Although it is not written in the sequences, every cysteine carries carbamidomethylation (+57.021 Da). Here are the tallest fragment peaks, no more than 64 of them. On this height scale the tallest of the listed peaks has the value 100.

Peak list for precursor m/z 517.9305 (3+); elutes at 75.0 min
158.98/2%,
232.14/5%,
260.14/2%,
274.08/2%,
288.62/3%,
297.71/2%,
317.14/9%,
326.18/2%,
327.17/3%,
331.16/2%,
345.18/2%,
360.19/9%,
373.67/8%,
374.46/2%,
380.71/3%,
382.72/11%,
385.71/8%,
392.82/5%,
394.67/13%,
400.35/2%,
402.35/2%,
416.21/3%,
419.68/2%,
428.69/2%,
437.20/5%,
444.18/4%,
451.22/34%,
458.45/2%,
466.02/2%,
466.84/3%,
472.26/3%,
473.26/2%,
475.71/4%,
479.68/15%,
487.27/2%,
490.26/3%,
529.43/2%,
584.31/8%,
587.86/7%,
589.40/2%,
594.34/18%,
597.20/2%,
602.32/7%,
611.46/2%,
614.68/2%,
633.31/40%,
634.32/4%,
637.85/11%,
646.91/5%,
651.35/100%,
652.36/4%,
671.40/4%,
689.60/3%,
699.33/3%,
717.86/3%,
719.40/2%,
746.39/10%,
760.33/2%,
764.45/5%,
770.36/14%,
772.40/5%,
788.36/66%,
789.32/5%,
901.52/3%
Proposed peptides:
1. VCALASWLGSFQGR - high
Chemical formula: C69H106N20O19S
Theoretical neutral mass: 1550.7664 Da
Mass error: +2.1 ppm
Share of listed intensity explained: 81%
Bond coverage: 8 of 13
Neutral mass: 1550.770 Da
Order not fixed by the main ion series: V1-C2, A5-S6, S10-F11, Q12-R14
Assignments: 260.14 is b2+, 331.16 is b3+, 360.19 is y3+, 373.67 is y7-H2O++, 382.72 is y7++, 385.71 is b7-H2O++, 394.67 is b7++, 416.21 is a4+, 444.18 is b4+, 451.22 is b8++, 475.71 is y8++, 479.68 is b9++, 487.27 is a5+, 490.26 is y4-NH3+, 584.31 is b6-H2O+, 587.86 is b11-H2O++, 594.34 is y5+, 602.32 is b6+, 633.31 is y6-H2O+, 637.85 is y12-H2O++, 646.91 is y12++, 651.35 is y6+, 652.36 is y6+ isotope, 746.39 is y7-H2O+, 764.45 is y7+, 770.36 is b7-H2O+, 788.36 is b7+, 789.32 is b7+ isotope, 901.52 is b8+

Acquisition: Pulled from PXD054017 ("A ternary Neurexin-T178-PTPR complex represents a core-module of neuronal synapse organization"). Organisms in this study: Mus musculus and Rattus norvegicus. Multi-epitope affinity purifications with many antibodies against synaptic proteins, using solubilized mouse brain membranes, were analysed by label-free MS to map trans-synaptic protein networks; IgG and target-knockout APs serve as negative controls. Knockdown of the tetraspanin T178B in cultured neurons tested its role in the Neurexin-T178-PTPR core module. Sample conditions: material: brain membrane fraction; treatment: affinity purification with anti-NRX1-3; method: Orbitrap Elite, CID top10. Proteins were cut into peptides with trypsin. Fragmentation | CID. Fragment m/z values are accurate only to about 0.5.